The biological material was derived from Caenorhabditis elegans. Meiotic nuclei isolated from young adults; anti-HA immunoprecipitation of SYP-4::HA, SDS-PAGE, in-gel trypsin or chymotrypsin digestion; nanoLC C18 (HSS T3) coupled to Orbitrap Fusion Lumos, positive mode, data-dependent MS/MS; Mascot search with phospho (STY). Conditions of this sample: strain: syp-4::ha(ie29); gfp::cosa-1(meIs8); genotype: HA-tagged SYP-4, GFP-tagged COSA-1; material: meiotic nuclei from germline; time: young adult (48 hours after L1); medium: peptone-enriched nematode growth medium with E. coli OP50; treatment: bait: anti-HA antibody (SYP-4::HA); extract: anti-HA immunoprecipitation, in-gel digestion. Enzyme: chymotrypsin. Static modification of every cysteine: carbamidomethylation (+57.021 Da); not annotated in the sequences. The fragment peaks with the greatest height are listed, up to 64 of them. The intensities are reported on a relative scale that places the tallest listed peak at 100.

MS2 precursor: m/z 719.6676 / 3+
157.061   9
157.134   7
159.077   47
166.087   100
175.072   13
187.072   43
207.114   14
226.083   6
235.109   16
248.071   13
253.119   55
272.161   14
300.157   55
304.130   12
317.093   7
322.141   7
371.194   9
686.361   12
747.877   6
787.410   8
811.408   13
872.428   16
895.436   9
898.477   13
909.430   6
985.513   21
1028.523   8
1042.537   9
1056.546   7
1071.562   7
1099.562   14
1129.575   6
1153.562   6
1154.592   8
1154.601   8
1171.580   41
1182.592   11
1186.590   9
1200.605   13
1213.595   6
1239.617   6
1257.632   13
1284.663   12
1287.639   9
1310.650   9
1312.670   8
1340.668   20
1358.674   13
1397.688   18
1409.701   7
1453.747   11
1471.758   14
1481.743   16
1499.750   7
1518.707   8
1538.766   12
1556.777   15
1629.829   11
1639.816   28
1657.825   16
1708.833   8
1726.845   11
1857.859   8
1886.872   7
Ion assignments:
166.087	y1
253.119	y2
1857.859	y19
187.072	b2
300.157	b3
371.194	b4
898.477	b9
1056.546	b11
1171.580	b12
1284.663	b13
1499.750	b16
1556.777	b17
1657.825	b18
909.430	b19++
235.109	y2-H2O
322.141	y3-H2O
1153.562	b12-H2O
1481.743	b16-H2O
1538.766	b17-H2O
1639.816	b18-H2O
1886.872	b20-H2O
159.077	a2
272.161	a3
1471.758	a16
1629.829	a18
157.061	internal SS-H2O
175.072	internal SS
248.071	internal CS
Ranked matches: {"DAIADGRAKTGDLGGTGTCSSF": "secure"}
Elemental formula: C87H141N27O35S | Calculated mass: 2155.9804 Da | Error: +0.3 ppm | Explained intensity: 62% | Precursor neutral mass: 2155.981 Da | Order not shown by the fragments: D1-A2, D5-K9, T10-G11, G14-T16